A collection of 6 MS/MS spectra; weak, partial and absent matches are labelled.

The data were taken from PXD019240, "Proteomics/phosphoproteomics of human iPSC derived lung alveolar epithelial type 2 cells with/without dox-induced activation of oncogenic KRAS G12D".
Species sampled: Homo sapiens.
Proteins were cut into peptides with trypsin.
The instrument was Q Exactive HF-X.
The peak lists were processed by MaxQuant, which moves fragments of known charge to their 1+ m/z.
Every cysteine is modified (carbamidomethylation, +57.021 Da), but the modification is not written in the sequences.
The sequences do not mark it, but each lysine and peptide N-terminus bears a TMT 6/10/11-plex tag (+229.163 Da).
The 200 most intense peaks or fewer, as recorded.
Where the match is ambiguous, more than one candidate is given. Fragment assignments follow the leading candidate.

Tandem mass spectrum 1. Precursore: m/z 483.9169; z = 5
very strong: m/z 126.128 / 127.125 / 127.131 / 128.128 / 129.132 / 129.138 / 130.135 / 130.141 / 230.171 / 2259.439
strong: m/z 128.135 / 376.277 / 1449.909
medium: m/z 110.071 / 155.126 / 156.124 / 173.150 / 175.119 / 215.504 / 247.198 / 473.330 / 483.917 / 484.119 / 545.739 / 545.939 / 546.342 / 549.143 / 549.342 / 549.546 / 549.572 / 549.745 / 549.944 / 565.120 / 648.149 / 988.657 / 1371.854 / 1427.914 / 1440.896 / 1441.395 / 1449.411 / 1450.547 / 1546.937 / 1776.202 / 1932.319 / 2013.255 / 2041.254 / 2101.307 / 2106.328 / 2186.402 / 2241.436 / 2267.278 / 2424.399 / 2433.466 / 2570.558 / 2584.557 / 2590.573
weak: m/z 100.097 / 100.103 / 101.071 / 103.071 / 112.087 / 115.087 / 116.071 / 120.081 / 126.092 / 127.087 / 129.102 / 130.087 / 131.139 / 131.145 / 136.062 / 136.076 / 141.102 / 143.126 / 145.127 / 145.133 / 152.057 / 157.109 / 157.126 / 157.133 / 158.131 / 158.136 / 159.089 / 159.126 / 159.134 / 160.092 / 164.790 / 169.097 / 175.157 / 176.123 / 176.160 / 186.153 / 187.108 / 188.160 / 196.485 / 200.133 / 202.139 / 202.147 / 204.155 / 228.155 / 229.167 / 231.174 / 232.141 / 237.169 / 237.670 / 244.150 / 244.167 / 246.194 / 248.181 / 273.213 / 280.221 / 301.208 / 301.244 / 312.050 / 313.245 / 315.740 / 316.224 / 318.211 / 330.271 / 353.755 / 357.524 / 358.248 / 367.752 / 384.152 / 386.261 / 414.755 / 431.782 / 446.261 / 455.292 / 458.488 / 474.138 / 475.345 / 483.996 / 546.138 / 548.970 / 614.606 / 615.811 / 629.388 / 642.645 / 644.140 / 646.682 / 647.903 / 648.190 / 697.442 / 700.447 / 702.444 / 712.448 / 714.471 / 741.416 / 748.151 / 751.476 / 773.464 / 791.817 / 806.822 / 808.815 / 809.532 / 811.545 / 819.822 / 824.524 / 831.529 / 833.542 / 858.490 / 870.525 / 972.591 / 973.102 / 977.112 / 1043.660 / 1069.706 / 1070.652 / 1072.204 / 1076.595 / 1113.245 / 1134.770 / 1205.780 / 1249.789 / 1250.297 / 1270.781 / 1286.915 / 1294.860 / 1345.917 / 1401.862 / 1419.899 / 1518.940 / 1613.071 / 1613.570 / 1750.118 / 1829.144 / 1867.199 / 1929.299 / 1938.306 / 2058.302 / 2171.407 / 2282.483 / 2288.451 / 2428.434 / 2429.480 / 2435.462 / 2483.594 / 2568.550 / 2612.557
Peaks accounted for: [(376.28, "y(1) +K"), (988.66, "y(5)"), (1345.92, "y(6) +K"), (1829.14, "y(10)"), (367.75, "b(2) 2+ +KF"), (431.78, "b(3) 2+ +Q"), (1070.65, "b(5) +AH"), (1427.91, "b(6) +K"), (483.92, "parent 5+"), (101.07, "immonium Q"), (110.07, "immonium H"), (120.08, "immonium F"), (230.17, "tag ion"), (126.13, "reporter"), (127.13, "reporter"), (127.13, "reporter"), (128.13, "reporter"), (128.14, "reporter"), (129.13, "reporter"), (129.14, "reporter"), (130.14, "reporter"), (130.14, "reporter"), (131.14, "reporter"), (131.15, "reporter"), (231.17, "tag ion iso1"), (484.12, "parent 5+ iso1")]
Sequence: KFQAHKPAKSK
Posterior probability: 0.90
Calculated mass: 2414.5500 Da; Precursor error: -0.8 ppm; Cleavages seen: 6 of 10

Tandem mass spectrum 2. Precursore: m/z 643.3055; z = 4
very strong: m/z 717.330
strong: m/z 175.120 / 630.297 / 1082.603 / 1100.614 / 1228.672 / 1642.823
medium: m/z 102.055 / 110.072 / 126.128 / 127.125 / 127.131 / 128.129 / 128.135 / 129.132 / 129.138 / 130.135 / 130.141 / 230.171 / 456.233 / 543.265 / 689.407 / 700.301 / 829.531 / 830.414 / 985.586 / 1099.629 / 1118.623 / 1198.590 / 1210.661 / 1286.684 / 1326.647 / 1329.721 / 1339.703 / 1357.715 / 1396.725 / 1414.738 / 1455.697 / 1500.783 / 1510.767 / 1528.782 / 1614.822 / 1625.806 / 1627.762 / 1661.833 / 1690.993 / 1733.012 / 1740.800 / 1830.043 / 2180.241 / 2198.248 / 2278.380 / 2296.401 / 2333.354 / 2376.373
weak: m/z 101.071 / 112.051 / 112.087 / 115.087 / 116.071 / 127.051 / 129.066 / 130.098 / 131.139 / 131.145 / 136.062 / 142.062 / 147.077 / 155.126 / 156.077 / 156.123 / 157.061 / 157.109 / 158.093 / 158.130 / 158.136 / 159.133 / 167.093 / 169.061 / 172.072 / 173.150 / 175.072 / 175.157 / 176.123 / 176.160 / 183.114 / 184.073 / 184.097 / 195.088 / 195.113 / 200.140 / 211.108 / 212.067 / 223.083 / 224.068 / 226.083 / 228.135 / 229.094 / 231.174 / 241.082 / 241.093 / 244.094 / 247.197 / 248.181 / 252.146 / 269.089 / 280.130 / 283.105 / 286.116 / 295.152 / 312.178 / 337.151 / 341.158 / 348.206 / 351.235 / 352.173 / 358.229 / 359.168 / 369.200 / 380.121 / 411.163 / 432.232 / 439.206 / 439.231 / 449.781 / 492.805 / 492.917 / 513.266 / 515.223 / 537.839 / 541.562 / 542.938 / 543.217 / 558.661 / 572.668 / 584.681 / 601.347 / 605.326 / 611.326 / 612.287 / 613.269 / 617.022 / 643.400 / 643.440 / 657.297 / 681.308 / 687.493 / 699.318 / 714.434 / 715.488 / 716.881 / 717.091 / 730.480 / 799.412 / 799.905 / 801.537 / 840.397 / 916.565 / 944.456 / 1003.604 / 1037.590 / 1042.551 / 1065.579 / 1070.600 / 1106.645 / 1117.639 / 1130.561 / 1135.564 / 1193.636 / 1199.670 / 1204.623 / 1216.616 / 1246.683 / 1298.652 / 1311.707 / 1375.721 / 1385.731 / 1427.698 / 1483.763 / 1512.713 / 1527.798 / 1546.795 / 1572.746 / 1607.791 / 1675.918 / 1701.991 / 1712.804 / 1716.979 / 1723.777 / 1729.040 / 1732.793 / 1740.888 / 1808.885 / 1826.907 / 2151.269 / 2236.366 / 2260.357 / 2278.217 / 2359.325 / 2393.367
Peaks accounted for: [(175.12, "y(1) +R"), (312.18, "y(2) +H"), (369.20, "y(3) +G"), (456.23, "y(4) +S"), (543.27, "y(5) +S"), (630.30, "y(6) +S"), (717.33, "y(7) +S"), (359.17, "y(7) 2+"), (830.41, "y(8) +I"), (944.46, "y(9) +N"), (358.23, "b(1) +Q"), (715.49, "b(2) +K"), (829.53, "b(3) +N"), (916.57, "b(4) +S"), (1198.59, "b(6) +S(+79.97)D"), (1326.65, "b(7) +Q"), (1455.70, "b(8) +E"), (1512.71, "b(9) +G"), (1740.80, "b(11) +NN"), (157.11, "y(1)-H2O"), (158.09, "y(1)-NH3"), (295.15, "y(2)-NH3"), (352.17, "y(3)-NH3"), (439.21, "y(4)-NH3"), (612.29, "y(6)-H2O"), (613.27, "y(6)-NH3"), (699.32, "y(7)-H2O"), (700.30, "y(7)-NH3"), (449.78, "b(4)-H2O 2+"), (985.59, "b(5)-H3PO4"), (1100.61, "b(6)-H3PO4"), (1228.67, "b(7)-H3PO4"), (1357.72, "b(8)-H3PO4"), (1414.74, "b(9)-H3PO4"), (1528.78, "b(10)-H3PO4"), (1642.82, "b(11)-H3PO4"), (1723.78, "b(11)-NH3"), (687.49, "a(2)"), (801.54, "a(3)"), (1298.65, "a(7)"), (1427.70, "a(8)"), (1712.80, "a(11)"), (147.08, "int. SS-CO"), (157.06, "int. SS-H2O"), (167.09, "int. GH-CO"), (172.07, "int. GN"), (175.07, "int. SS"), (195.09, "int. GH"), (200.14, "int. NI-CO"), (228.14, "int. NI"), (229.09, "int. NN"), (244.09, "int. DQ"), (286.12, "int. GNN"), (101.07, "immonium Q"), (102.06, "immonium E"), (110.07, "immonium H"), (112.09, "immonium R-NH3"), (230.17, "tag ion"), (126.13, "reporter"), (127.13, "reporter"), (127.13, "reporter"), (128.13, "reporter"), (128.14, "reporter"), (129.13, "reporter"), (129.14, "reporter"), (130.14, "reporter"), (130.14, "reporter"), (131.14, "reporter"), (131.15, "reporter"), (176.12, "y(1) iso1"), (231.17, "tag ion iso1")]
Sequence: QKNSS(+79.97)DQEGNNISSSSGHR
Posterior probability: 0.85
Other contenders: QKNS(+79.97)SDQEGNNISSSSGHR (0.10)
The doubt is over which residue is modified.
Calculated mass: 2569.1924 Da; Precursor error: +0.2 ppm; Cleavages seen: 17 of 18

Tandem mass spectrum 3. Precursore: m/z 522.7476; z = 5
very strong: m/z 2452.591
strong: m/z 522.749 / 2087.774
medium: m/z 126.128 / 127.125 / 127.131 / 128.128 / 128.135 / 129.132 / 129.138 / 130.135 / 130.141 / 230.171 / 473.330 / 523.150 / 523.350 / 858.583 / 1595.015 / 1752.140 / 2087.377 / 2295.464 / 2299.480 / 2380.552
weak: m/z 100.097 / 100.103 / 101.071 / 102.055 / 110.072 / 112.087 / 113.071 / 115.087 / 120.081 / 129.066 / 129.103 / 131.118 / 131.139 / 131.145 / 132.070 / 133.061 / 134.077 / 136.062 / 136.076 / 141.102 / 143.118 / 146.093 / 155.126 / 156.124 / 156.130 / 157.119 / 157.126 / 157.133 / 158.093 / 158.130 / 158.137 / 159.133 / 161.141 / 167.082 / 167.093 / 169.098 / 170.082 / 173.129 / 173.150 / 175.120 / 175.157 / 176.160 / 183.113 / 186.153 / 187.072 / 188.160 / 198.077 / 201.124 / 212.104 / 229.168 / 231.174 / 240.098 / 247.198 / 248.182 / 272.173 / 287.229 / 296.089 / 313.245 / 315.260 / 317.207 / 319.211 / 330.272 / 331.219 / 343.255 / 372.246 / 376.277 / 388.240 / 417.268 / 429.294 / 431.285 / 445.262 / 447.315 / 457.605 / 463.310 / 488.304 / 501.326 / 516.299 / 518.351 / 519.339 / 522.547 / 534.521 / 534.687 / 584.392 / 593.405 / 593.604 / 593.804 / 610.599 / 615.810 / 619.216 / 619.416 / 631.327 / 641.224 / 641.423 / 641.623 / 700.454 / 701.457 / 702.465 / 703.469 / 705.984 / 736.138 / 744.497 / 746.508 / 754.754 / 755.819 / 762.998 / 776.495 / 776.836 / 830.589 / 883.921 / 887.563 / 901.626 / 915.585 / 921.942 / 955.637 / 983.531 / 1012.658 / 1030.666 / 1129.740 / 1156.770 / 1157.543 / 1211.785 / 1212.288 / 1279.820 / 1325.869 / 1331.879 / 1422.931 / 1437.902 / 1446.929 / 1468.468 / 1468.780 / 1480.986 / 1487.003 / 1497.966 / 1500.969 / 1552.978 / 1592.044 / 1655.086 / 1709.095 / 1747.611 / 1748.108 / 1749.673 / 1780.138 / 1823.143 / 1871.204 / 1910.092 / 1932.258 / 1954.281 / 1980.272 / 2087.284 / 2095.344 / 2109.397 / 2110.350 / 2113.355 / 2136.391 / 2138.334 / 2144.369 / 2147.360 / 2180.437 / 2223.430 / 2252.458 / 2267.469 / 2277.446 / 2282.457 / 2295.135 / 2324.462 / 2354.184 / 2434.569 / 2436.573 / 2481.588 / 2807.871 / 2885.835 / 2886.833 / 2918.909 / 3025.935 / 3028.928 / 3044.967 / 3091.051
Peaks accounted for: [(376.28, "y(1) +K"), (473.33, "y(2) +P"), (830.59, "y(3) +K"), (901.63, "y(4) +A"), (1030.67, "y(5) +E"), (1129.74, "y(6) +V"), (1487.00, "y(7) +K"), (1655.09, "y(9) +PA"), (1752.14, "y(10) +P"), (2109.40, "y(11) +K"), (2180.44, "y(12) +A"), (2267.47, "y(13) +S"), (343.26, "b(1) +L"), (501.33, "b(3) +SA"), (858.58, "b(4) +K"), (955.64, "b(5) +P"), (1480.99, "b(8) +PAK"), (1709.10, "b(10) +VE"), (1780.14, "b(11) +A"), (1012.66, "y(5)-H2O"), (315.26, "a(1)"), (519.34, "parent-NH3 5+"), (522.75, "parent 5+"), (102.06, "immonium E"), (230.17, "tag ion"), (126.13, "reporter"), (127.13, "reporter"), (127.13, "reporter"), (128.13, "reporter"), (128.14, "reporter"), (129.13, "reporter"), (129.14, "reporter"), (130.14, "reporter"), (130.14, "reporter"), (131.14, "reporter"), (131.15, "reporter"), (231.17, "tag ion iso1")]
Sequence: LSAKPPAKVEAKPK
Posterior probability: 0.90
Calculated mass: 2608.7018 Da; Precursor error: -0.1 ppm; Cleavages seen: 12 of 13

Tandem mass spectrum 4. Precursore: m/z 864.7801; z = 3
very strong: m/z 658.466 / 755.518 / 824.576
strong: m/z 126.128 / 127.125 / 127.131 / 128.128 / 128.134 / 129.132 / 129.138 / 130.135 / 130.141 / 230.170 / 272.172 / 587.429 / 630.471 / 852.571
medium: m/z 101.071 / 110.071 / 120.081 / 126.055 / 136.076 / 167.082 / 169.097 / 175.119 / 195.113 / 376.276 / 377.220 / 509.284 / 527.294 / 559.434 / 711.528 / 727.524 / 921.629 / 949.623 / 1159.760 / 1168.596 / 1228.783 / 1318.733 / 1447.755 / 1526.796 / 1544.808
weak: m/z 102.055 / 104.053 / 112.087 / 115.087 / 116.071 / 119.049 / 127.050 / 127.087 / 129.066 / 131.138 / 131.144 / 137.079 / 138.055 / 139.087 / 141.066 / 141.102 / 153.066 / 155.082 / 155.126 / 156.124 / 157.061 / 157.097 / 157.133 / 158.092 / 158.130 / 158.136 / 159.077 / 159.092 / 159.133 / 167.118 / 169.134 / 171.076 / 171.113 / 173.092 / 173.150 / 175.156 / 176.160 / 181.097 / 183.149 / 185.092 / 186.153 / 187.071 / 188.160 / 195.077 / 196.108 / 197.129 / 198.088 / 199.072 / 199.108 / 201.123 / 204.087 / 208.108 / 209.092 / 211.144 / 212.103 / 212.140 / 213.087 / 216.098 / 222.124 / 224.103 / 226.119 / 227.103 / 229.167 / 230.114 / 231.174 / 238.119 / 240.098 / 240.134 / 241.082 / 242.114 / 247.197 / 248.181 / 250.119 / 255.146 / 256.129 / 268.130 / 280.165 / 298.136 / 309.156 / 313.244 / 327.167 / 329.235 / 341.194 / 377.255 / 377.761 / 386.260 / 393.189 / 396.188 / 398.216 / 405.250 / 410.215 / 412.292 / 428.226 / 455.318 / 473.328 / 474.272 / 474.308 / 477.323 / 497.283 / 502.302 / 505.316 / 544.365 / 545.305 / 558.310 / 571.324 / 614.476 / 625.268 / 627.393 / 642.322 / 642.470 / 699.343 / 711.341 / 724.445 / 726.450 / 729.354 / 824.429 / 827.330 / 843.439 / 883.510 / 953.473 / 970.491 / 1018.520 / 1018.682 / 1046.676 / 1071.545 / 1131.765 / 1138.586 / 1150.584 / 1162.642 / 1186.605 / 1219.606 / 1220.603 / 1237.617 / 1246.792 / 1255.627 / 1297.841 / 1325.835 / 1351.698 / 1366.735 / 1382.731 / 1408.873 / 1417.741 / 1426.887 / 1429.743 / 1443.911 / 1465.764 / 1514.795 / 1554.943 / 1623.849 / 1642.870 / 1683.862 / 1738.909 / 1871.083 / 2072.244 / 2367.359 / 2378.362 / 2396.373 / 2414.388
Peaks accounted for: [(175.12, "y(1) +R"), (272.17, "y(2) +P"), (625.27, "y(5) +VSS(+79.97)"), (827.33, "y(7) +SD"), (587.43, "b(1) +K"), (658.47, "b(2) +A"), (755.52, "b(3) +P"), (852.57, "b(4) +P"), (949.62, "b(5) +P"), (1046.68, "b(6) +P"), (1159.76, "b(7) +I"), (883.51, "b(12) 2+"), (158.09, "y(1)-NH3"), (255.15, "y(2)-NH3"), (341.19, "y(3)-H3PO4"), (428.23, "y(4)-H3PO4"), (527.29, "y(5)-H3PO4"), (642.32, "y(6)-H3PO4"), (729.35, "y(7)-H3PO4"), (970.49, "y(9)-H3PO4"), (1071.55, "y(10)-H3PO4"), (1168.60, "y(11)-H3PO4"), (1228.78, "b(8)-H3PO4"), (1325.84, "b(9)-H3PO4"), (1426.89, "b(10)-H3PO4"), (1554.94, "b(11)-H3PO4"), (559.43, "a(1)"), (630.47, "a(2)"), (727.52, "a(3)"), (824.58, "a(4)"), (921.63, "a(5)"), (1018.68, "a(6)"), (1131.77, "a(7)"), (141.10, "int. AP-CO"), (167.12, "int. PP-CO"), (169.10, "int. AP"), (171.11, "int. PT-CO"), (181.10, "int. PT-H2O"), (183.15, "int. PI-CO"), (195.11, "int. PP"), (199.11, "int. PT"), (201.12, "int. LS"), (211.14, "int. PI"), (212.10, "int. TQ-H2O"), (230.11, "int. TQ"), (309.16, "int. PTQ-H2O"), (327.17, "int. PTQ"), (405.25, "int. PPPI"), (502.30, "int. PPPPI"), (101.07, "immonium Q"), (112.09, "immonium R-NH3"), (230.17, "tag ion"), (126.13, "reporter"), (127.13, "reporter"), (127.13, "reporter"), (128.13, "reporter"), (128.13, "reporter"), (129.13, "reporter"), (129.14, "reporter"), (130.14, "reporter"), (130.14, "reporter"), (131.14, "reporter"), (131.14, "reporter"), (231.17, "tag ion iso1")]
Sequence: KAPPPPIS(+79.97)PTQLSDVSS(+79.97)PR
Posterior probability: 0.95
Calculated mass: 2591.3167 Da; Precursor error: +0.7 ppm; Cleavages seen: 11 of 18

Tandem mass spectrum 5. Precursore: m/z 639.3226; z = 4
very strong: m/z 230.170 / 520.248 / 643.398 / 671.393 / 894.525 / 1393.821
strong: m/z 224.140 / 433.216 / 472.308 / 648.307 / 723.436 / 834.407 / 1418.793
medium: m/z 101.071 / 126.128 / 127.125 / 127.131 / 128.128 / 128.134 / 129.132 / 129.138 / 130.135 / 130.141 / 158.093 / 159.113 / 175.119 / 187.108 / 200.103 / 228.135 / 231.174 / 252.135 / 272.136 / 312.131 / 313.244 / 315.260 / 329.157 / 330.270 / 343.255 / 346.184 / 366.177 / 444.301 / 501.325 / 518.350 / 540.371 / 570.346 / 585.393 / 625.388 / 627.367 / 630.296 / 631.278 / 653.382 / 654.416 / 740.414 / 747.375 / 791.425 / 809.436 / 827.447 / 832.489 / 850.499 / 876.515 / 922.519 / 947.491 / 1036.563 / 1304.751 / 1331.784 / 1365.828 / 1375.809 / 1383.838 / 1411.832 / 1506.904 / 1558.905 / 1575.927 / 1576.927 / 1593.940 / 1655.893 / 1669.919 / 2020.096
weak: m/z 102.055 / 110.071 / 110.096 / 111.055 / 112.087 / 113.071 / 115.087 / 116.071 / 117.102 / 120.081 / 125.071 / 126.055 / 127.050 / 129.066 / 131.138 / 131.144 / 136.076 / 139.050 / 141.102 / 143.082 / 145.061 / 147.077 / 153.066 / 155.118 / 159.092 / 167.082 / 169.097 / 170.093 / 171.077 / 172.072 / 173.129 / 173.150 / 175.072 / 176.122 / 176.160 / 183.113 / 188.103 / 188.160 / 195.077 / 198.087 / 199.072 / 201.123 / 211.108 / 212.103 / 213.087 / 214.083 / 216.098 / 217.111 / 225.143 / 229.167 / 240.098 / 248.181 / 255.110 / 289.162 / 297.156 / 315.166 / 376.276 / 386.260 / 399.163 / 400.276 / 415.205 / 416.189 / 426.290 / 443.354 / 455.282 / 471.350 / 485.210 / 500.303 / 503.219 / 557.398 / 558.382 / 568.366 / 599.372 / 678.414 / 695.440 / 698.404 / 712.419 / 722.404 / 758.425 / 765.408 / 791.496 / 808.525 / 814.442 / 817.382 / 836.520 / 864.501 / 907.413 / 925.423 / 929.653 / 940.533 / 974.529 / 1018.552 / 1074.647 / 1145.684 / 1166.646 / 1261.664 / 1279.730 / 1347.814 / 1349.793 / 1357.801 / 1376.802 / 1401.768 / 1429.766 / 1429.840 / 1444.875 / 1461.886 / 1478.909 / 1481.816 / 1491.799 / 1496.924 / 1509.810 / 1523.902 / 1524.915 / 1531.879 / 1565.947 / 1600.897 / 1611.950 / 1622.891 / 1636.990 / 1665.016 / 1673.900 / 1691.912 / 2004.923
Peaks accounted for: [(175.12, "y(1) +R"), (289.16, "y(2) +N"), (346.18, "y(3) +G"), (433.22, "y(4) +S"), (217.11, "y(4) 2+"), (520.25, "y(5) +S"), (648.31, "y(6) +Q"), (747.38, "y(7) +V"), (834.41, "y(8) +S"), (947.49, "y(9) +L"), (1304.75, "y(10) +K"), (1418.79, "y(11) +N"), (1531.88, "y(12) +L"), (343.26, "b(1) +L"), (444.30, "b(2) +T"), (501.33, "b(3) +G"), (158.09, "y(1)-NH3"), (272.14, "y(2)-NH3"), (329.16, "y(3)-NH3"), (415.21, "y(4)-H2O"), (416.19, "y(4)-NH3"), (503.22, "y(5)-NH3"), (630.30, "y(6)-H2O"), (631.28, "y(6)-NH3"), (817.38, "y(8)-NH3"), (1401.77, "y(11)-NH3"), (1600.90, "y(13)-H3PO4"), (426.29, "b(2)-H2O"), (570.35, "b(4)-H3PO4"), (671.39, "b(5)-H3PO4"), (758.43, "b(6)-H3PO4"), (925.42, "b(7)-H3PO4"), (1509.81, "b(10)-H3PO4"), (1622.89, "b(11)-H3PO4"), (315.26, "a(1)"), (297.16, "int. SVQ-H2O"), (315.17, "int. SVQ"), (540.37, "int. KLS-H2O"), (558.38, "int. KLS"), (585.39, "int. LNK"), (101.07, "immonium Q"), (112.09, "immonium R-NH3"), (230.17, "tag ion"), (126.13, "reporter"), (127.13, "reporter"), (127.13, "reporter"), (128.13, "reporter"), (128.13, "reporter"), (129.13, "reporter"), (129.14, "reporter"), (130.14, "reporter"), (130.14, "reporter"), (131.14, "reporter"), (131.14, "reporter"), (176.12, "y(1) iso1"), (231.17, "tag ion iso1")]
Sequence: LTGS(+79.97)TSS(+79.97)LNKLSVQSSGNR
Posterior probability: 0.60
Other contenders: LTGST(+79.97)SS(+79.97)LNKLSVQSSGNR (0.15); LTGSTS(+79.97)S(+79.97)LNKLSVQSSGNR (0.15)
The doubt is over which residue is modified.

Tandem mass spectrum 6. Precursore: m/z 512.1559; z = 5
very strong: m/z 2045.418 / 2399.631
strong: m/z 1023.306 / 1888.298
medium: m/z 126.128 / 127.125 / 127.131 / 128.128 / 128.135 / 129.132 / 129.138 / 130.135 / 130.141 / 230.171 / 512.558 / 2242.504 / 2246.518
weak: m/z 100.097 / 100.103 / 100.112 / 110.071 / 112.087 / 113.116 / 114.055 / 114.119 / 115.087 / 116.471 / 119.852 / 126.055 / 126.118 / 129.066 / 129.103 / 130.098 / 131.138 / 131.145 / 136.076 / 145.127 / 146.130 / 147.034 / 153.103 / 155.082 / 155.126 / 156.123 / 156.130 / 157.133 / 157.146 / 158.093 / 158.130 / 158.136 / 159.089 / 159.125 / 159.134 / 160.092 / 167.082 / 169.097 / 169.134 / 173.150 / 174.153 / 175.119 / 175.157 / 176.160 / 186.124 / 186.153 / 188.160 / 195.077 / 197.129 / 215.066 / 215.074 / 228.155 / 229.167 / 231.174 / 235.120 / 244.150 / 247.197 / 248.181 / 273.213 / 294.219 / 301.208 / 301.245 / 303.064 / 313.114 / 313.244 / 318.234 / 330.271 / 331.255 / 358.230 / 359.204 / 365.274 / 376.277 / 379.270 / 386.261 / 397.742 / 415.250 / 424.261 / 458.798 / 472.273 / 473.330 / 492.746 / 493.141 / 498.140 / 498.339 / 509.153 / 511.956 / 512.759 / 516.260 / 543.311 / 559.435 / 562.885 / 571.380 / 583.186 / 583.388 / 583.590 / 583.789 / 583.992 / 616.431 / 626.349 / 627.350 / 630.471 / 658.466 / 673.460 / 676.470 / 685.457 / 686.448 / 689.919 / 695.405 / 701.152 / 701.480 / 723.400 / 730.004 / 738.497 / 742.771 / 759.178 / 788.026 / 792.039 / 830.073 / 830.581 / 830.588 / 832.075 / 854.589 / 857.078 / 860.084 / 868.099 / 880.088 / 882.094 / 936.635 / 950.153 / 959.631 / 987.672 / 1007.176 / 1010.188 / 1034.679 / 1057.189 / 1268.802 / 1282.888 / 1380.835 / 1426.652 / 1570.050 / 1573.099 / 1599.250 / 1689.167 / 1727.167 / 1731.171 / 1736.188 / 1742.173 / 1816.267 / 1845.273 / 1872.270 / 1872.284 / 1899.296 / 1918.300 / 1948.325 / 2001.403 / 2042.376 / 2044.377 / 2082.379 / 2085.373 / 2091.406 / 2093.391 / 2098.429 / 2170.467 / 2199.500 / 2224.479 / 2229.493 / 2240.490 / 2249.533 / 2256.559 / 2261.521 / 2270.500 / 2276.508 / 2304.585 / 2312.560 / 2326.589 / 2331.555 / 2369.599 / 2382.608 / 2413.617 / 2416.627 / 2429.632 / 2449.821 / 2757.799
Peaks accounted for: [(376.28, "y(1) +K"), (830.59, "y(3) +PK"), (673.46, "y(6) 2+ +ASK"), (1899.30, "y(9) +PVK"), (950.15, "y(9) 2+"), (2256.56, "y(10) +K"), (301.21, "b(1) +A"), (658.47, "b(2) +K"), (854.59, "b(4) +PV"), (1282.89, "b(6) +KA"), (685.46, "b(7) 2+ +S"), (1727.17, "b(8) +K"), (738.50, "b(3)-NH3"), (273.21, "a(1)"), (630.47, "a(2)"), (230.17, "tag ion"), (126.12, "reporter"), (126.13, "reporter"), (127.13, "reporter"), (127.13, "reporter"), (128.13, "reporter"), (128.14, "reporter"), (129.13, "reporter"), (129.14, "reporter"), (130.14, "reporter"), (130.14, "reporter"), (131.14, "reporter"), (131.15, "reporter"), (231.17, "tag ion iso1")]
Sequence: AKPVKASKPKK
Posterior probability: 0.90
Calculated mass: 2555.7432 Da; Precursor error: -0.0 ppm; Cleavages seen: 8 of 10